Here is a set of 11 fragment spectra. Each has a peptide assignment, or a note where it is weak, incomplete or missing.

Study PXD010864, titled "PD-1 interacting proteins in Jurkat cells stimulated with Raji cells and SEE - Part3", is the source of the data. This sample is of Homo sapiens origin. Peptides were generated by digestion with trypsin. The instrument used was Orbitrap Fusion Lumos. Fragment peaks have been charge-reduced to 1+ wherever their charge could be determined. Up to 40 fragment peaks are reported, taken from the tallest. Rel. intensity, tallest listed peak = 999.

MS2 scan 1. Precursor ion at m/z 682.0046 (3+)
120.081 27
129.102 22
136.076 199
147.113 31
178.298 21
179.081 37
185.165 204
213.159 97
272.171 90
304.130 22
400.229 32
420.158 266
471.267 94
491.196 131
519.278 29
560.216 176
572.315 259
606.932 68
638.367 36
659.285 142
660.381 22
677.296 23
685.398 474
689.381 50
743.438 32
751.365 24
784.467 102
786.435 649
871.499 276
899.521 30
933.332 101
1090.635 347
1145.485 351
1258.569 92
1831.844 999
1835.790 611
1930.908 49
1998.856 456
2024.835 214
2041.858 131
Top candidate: LVSQDNFGFDLPAVEAATK, carrying a sodium ion in place of a proton (+21.982 Da) at an undetermined site
Estimated probability: 40%
Other contenders: other (60%)
Ions assigned: Imm-F = 120.081, y1-H2O = 129.102, y1 = 147.113, a2 = 185.165, b2 = 213.159, y5 = 519.278, y7 = 689.381, y14^2+ = 751.365, y8 = 786.435, y9 = 899.521, b10 = 1145.485, b11 = 1258.569, y17 = 1831.844, y18 = 1930.908

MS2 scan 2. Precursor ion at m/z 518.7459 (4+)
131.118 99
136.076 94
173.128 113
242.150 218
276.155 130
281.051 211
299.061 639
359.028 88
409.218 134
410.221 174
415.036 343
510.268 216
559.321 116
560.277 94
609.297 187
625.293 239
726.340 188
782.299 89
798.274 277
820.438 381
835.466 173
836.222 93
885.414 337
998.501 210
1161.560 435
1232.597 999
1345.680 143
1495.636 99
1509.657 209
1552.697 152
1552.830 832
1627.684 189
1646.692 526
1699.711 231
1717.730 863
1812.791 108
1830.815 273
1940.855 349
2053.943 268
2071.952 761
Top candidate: no reliable match

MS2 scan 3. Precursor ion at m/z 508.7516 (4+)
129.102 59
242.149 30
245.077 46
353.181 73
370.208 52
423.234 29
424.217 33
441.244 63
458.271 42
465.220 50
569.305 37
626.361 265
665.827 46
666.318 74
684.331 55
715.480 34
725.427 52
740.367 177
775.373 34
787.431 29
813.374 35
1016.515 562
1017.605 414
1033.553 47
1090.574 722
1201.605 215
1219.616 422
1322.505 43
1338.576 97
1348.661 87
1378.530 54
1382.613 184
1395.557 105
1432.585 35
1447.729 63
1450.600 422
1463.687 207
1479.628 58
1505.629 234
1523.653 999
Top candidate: QLQAQDEEGGGH[+57.0215]VPERPK
Estimated probability: 70%
Other contenders: other (30%)
Ions assigned: y1-H2O = 129.102, b2 = 242.149, internal-DE = 245.077, b3-NH3 = 353.181, b3 = 370.208, b4-H2O = 423.234, b4-NH3 = 424.217, b4 = 441.244, b5 = 569.305, y5 = 626.361, y12-H2O^2+ = 665.827, b6-H2O = 666.318, b6 = 684.331, y6 = 725.427, b7 = 813.374, y9 = 1033.553, y10 = 1090.574, y11-H2O = 1201.605, y11 = 1219.616, y12 = 1348.661, y13 = 1463.687

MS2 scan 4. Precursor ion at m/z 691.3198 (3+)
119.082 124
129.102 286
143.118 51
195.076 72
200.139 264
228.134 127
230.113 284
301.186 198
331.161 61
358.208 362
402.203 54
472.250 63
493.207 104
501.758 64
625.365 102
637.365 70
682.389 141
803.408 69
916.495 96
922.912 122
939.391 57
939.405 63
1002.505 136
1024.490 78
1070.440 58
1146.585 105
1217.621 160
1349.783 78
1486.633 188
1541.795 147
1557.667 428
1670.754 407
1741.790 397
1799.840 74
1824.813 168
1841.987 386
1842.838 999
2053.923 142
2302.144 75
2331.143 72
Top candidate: TQTAIASEDMPNTLTEAEK with a sodium ion in place of a proton (+21.982 Da) (unlocalised)
Estimated probability: 40%
Other contenders: other (60%)
Ions assigned: y1-H2O = 129.102, b2 = 230.113, b3 = 331.161, y9^2+ = 501.758, b9 = 939.405, y9 = 1002.505, b10 = 1070.440, y13 = 1486.633, y14 = 1557.667, y15 = 1670.754, y16 = 1741.790, y17-H2O = 1824.813, y17 = 1842.838

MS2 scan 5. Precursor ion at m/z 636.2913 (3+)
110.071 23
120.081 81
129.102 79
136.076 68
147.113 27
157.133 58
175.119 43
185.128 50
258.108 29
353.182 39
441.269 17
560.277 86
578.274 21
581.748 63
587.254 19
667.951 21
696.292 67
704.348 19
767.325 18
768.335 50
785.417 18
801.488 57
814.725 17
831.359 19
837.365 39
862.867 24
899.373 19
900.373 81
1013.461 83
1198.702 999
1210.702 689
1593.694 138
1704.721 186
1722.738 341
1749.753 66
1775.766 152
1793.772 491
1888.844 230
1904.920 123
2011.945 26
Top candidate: IAEFTTNLTEEEEKSK and a calcium ion in place of two protons (+37.947 Da), position not fixed by the fragments
Estimated probability: 30%
Other contenders: other (70%)
Ions assigned: Imm-F = 120.081, y1-H2O = 129.102, y1 = 147.113, a2 = 157.133, b2 = 185.128, b14^2+ = 837.365, y13 = 1593.694, y14-H2O = 1704.721, y14 = 1722.738, y15-H2O = 1775.766, y15 = 1793.772

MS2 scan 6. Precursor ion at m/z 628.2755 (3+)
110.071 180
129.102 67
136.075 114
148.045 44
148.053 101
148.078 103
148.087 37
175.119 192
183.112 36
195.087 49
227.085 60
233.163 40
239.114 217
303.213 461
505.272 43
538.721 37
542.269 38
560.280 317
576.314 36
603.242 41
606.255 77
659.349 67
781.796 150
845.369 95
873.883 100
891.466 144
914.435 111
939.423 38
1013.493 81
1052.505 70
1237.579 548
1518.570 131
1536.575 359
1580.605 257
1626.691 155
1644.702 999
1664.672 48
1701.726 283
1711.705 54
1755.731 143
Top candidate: unknown

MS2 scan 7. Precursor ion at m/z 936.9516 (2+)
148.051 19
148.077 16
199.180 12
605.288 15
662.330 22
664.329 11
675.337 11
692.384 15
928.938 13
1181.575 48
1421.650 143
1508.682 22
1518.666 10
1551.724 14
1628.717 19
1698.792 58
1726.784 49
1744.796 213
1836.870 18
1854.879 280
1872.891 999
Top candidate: IIQQAGQVWFPDSAFK + a calcium ion in place of two protons (+37.947 Da) (site open)
Estimated probability: 40%
Other contenders: other (60%)
Ions assigned: a2 = 199.180, b12 = 1421.650, b13 = 1508.682, y13 = 1518.666, y14-H2O = 1628.717, a15 = 1698.792, b15 = 1726.784, precursor = 1872.891

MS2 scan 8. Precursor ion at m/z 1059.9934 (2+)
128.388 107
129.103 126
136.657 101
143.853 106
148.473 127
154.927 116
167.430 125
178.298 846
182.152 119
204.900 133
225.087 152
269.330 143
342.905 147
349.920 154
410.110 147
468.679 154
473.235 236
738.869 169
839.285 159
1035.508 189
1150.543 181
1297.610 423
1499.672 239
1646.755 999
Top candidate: ATSNVFAMFDQS[+27.9949]QIQEFK
Estimated probability: 35%
Other contenders: other (65%)
Ions assigned: y1-H2O = 129.103, b5 = 473.235, y8 = 1035.508, y9 = 1150.543, y10 = 1297.610, y12 = 1499.672, y13 = 1646.755

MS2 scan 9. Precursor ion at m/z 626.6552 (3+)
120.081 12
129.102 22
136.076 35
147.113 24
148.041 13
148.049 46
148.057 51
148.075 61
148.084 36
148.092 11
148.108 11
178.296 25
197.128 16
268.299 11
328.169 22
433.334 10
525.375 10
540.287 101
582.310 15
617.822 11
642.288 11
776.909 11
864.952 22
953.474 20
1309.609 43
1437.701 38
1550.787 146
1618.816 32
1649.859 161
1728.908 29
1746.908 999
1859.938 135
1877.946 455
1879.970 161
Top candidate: MPVIKPDIANWELSVK with a calcium ion in place of two protons (+37.947 Da) (unlocalised)
Estimated probability: 40%
Other contenders: other (60%)
Ions assigned: y1-H2O = 129.102, y1 = 147.113, internal-PV = 197.128, b3 = 328.169, y15-H2O^2+ = 864.952, y11 = 1309.609, y12 = 1437.701, y13 = 1550.787, y14 = 1649.859, y15-H2O = 1728.908, y15 = 1746.908, precursor = 1877.946

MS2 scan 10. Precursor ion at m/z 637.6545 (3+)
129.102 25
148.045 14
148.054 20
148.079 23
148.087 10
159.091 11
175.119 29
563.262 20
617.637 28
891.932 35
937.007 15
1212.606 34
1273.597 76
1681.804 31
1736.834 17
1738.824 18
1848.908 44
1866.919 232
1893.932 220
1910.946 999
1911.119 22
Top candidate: KTTLQVDTLNAELAAER + a calcium ion in place of two protons (+37.947 Da) (site open)
Estimated probability: 40%
Other contenders: other (60%)
Ions assigned: y1 = 175.119, y10^2+ = 563.262, y16^2+ = 891.932, y15 = 1681.804, b16 = 1736.834, precursor = 1910.946

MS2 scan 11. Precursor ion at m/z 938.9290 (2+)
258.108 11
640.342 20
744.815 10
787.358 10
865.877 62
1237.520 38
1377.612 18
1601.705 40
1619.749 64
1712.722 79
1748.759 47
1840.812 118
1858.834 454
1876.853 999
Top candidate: EQLEEEEEAKHNLEK + a sodium ion in place of a proton (+21.982 Da) (site open)
Estimated probability: 40%
Other contenders: other (60%)
Ions assigned: b2 = 258.108, y5 = 640.342, b12^2+ = 744.815, b14^2+ = 865.877, b10 = 1237.520, b13 = 1601.705, y13 = 1619.749, b14-H2O = 1712.722, precursor = 1876.853